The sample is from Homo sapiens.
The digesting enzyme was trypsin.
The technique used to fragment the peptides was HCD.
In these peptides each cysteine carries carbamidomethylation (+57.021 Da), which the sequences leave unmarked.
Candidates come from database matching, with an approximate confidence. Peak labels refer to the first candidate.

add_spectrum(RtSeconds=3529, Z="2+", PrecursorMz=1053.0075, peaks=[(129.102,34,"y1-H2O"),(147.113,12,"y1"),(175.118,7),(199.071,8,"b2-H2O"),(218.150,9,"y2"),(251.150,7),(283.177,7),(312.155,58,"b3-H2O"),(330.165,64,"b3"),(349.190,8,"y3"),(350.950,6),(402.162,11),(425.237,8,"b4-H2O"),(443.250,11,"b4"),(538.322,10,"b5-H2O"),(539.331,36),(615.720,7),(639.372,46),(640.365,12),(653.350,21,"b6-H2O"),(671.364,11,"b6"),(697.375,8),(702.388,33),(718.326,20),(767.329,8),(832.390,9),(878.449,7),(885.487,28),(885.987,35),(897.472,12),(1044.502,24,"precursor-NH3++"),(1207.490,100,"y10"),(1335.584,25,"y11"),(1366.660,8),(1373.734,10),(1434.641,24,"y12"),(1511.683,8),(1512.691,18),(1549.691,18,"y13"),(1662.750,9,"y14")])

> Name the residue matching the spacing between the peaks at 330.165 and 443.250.
The difference is 113.085, which corresponds to leucine or isoleucine (L/I), residue mass 113.084.

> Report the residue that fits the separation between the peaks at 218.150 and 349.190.
It works out to 131.040, which fits methionine (M) (residue mass 131.040).

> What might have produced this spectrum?
[Acetyl]-SSILLDVKPWDDETDMAK, probability 99%

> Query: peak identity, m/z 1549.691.
You are looking at y13 at m/z 1549.691, which corresponds to the last 13 residues (DVKPWDDETDMAK), charge 1+.

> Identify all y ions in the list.
y1, y2, y3, y10, y11, y12, y13 and y14.

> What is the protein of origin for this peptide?
Elongation factor 1-beta (EEF1B2, P24534), residues 140 to 157.

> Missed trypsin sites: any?
None present.